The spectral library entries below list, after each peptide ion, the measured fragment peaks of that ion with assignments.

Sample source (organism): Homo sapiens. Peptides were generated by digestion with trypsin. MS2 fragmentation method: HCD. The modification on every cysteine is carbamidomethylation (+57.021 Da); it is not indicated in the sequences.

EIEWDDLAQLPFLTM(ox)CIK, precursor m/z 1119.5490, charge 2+
m/z: 102.056 y: 6 ann: a1
m/z: 159.092 y: 19 ann: immonium W
m/z: 175.120 y: 8
m/z: 197.129 y: 10
m/z: 215.140 y: 18 ann: a2
m/z: 225.124 y: 11 ann: b2-H2O
m/z: 243.135 y: 15 ann: b2
m/z: 279.135 y: 13
m/z: 298.120 y: 11 ann: internal EW-H2O
m/z: 302.116 y: 5 ann: internal WD
m/z: 316.131 y: 6 ann: internal EW
m/z: 344.146 y: 5 ann: internal DDL
m/z: 354.167 y: 8 ann: b3-H2O
m/z: 372.178 y: 20 ann: b3
m/z: 394.312 y: 10
m/z: 400.116 y: 5
m/z: 412.323 y: 16
m/z: 413.147 y: 8 ann: internal EWD-H2O
m/z: 415.183 y: 5 ann: internal DDLA
m/z: 417.142 y: 16 ann: internal WDD
m/z: 420.230 y: 9 ann: y3
m/z: 430.333 y: 16
m/z: 431.158 y: 6 ann: internal EWD
m/z: 448.344 y: 13
m/z: 503.267 y: 5 ann: y4-CH4SO
m/z: 528.174 y: 11
m/z: 540.247 y: 9 ann: b4-H2O
m/z: 546.185 y: 11 ann: internal EWDD
m/z: 561.374 y: 12
m/z: 567.265 y: 11 ann: y4
m/z: 579.385 y: 20
m/z: 597.395 y: 21
m/z: 604.315 y: 10 ann: y5-CH4SO
m/z: 615.406 y: 31
m/z: 641.257 y: 7
m/z: 643.401 y: 10
m/z: 659.270 y: 8
m/z: 668.313 y: 21 ann: y5
m/z: 673.284 y: 4 ann: b5
m/z: 717.398 y: 5 ann: y6-CH4SO
m/z: 730.309 y: 6
m/z: 770.301 y: 12 ann: b6-H2O
m/z: 781.398 y: 11 ann: y6
m/z: 788.313 y: 9 ann: b6
m/z: 859.351 y: 5
m/z: 879.413 y: 6
m/z: 883.384 y: 5 ann: b7-H2O
m/z: 901.396 y: 7 ann: b7
m/z: 954.423 y: 5 ann: b8-H2O
m/z: 961.521 y: 52 ann: y8-CH4SO
m/z: 972.435 y: 8 ann: b8
m/z: 1025.519 y: 100 ann: y8
m/z: 1061.518 y: 5
m/z: 1074.606 y: 14 ann: y9-CH4SO
m/z: 1100.489 y: 5 ann: b9
m/z: 1138.603 y: 28 ann: y9
m/z: 1185.642 y: 6
m/z: 1202.666 y: 7 ann: y10-CH4SO
m/z: 1249.641 y: 8 ann: y10-NH3
m/z: 1266.664 y: 15 ann: y10
m/z: 1273.702 y: 15 ann: y11-CH4SO
m/z: 1337.702 y: 22 ann: y11
m/z: 1565.815 y: 4 ann: y13
m/z: 1680.836 y: 5 ann: y14
Posterior probability: 0.95